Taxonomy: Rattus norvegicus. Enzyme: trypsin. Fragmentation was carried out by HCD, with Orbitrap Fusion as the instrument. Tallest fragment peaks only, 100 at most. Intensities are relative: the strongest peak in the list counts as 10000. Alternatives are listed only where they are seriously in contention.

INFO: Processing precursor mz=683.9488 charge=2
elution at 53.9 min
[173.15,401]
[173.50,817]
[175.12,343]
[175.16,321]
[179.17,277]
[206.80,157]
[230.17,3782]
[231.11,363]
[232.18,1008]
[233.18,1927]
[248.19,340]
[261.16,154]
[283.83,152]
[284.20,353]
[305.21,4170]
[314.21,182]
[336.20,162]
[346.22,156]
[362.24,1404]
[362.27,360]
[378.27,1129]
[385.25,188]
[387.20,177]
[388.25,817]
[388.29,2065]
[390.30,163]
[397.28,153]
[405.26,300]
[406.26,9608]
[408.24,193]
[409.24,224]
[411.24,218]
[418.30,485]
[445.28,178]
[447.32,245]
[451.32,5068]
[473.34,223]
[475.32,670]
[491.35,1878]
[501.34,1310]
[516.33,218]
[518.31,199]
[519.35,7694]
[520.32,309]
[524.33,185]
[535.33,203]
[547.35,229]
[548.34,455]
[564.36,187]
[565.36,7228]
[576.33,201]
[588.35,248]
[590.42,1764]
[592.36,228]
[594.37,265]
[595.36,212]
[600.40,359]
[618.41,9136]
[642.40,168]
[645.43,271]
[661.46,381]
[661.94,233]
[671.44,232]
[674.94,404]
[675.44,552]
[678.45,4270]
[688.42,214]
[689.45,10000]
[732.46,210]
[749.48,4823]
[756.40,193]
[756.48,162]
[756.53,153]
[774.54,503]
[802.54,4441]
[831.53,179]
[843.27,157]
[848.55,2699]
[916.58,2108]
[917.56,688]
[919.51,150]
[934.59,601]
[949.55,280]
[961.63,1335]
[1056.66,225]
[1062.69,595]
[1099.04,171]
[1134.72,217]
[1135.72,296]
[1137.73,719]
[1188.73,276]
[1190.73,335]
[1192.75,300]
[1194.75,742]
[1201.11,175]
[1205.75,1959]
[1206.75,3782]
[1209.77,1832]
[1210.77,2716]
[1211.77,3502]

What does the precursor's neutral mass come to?
The m/z less the proton mass (1.00728), all multiplied by 2, is 1365.883 Da.

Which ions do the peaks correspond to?
m/z 284.20: internal IVA
m/z 305.21: tag ion
m/z 378.27: a1
m/z 397.28: internal IVAI
m/z 406.26: b1
m/z 451.32: y1
m/z 491.35: a2
m/z 501.34: b2-18
m/z 519.35: b2
m/z 547.35: y2-18
m/z 548.34: y2-17
m/z 565.36: y2
m/z 590.42: a3
m/z 600.40: b3-18
m/z 618.41: b3
m/z 661.46: a4
m/z 671.44: b4-18
m/z 674.94: p-18(2+)
m/z 675.44: p-17(2+)
m/z 678.45: y3
m/z 689.45: b4
m/z 732.46: y4-17
m/z 749.48: y4
m/z 774.54: a5
m/z 802.54: b5
m/z 831.53: y5-17
m/z 848.55: y5
m/z 916.58: b6
m/z 961.63: y6

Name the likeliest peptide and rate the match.
[+304.2071]-TIVAINK[+304.2071], very high, 99%

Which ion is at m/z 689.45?
The ion b4 accounts for m/z 689.45: the first 4 residues (TIVA), charge 1+.

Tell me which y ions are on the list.
y1, y2, y3, y4, y5 and y6.